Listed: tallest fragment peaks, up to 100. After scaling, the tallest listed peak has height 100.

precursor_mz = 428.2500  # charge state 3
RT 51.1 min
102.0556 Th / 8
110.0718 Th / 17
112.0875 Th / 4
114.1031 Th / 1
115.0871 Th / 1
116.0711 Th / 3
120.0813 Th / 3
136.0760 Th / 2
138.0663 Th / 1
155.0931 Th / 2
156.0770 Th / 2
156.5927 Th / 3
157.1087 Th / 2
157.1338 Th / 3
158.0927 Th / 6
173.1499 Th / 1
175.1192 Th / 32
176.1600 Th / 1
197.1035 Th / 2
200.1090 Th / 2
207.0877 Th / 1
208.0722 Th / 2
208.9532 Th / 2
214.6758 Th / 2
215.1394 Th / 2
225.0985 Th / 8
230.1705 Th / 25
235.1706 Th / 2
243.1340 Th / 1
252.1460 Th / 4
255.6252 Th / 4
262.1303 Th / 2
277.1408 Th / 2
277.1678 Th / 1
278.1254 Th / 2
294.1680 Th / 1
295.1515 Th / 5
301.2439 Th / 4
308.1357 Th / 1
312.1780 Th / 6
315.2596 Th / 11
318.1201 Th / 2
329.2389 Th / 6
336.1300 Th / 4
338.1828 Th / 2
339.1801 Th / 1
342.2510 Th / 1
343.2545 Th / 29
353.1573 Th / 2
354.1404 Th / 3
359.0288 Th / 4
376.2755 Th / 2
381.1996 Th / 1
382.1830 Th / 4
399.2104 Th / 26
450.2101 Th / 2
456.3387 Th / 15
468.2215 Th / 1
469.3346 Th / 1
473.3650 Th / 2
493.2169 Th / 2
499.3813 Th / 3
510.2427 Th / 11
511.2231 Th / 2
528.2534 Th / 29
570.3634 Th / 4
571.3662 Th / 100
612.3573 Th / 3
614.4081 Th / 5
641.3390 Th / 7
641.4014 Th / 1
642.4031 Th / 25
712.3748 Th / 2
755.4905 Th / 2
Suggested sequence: (tmt)-LIDALESHR, 99%
Modified residues: a TMT 6/10/11-plex tag on the N-terminus
Elemental formula: C53[13C]4H96N15[15N]O17
Bonds covered: 8 of 8
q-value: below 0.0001
Protein: Sulfhydryl oxidase 1 (Qsox1, Q8BND5)
Residues: 153-161
Species: Mus musculus
Measured neutral mass: 1281.728 Da
Residues whose order the peaks leave open: none
Matched peaks: immonium E (102.0556) | immonium H (110.0718) | immonium R-NH3 (112.0875) | y2^2+ (156.5927) | y1-H2O (157.1087) | y1-NH3 (158.0927) | y1 (175.1192) | internal SH-CO (197.1035) | y3^2+ (200.1090) | internal SH-H2O (207.0877) | internal LE-CO (215.1394) | internal SH (225.0985) | intact tag (230.1705) | internal LE (243.1340) | y4-H2O^2+ (255.6252) | y2-H2O (294.1680) | y2-NH3 (295.1515) | y2 (312.1780) | a1 (315.2596) | internal ESH-H2O (336.1300) | b1 (343.2545) | internal ESH (354.1404) | y3-H2O (381.1996) | y3-NH3 (382.1830) | y3 (399.2104) | b2 (456.3387) | y4-H2O (510.2427) | y4-NH3 (511.2231) | y4 (528.2534) | b3 (571.3662) | a4 (614.4081) | y5 (641.3390) | b4 (642.4031) | y6 (712.3748) | b5 (755.4905)

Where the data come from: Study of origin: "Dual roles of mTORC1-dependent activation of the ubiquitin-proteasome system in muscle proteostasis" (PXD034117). Organism: Mus musculus. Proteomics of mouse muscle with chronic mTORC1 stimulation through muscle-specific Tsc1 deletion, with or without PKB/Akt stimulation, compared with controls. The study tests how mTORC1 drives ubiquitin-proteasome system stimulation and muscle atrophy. Sample details: material: skeletal muscle. Proteins were subjected to digestion with trypsin. The data come from Q Exactive HF.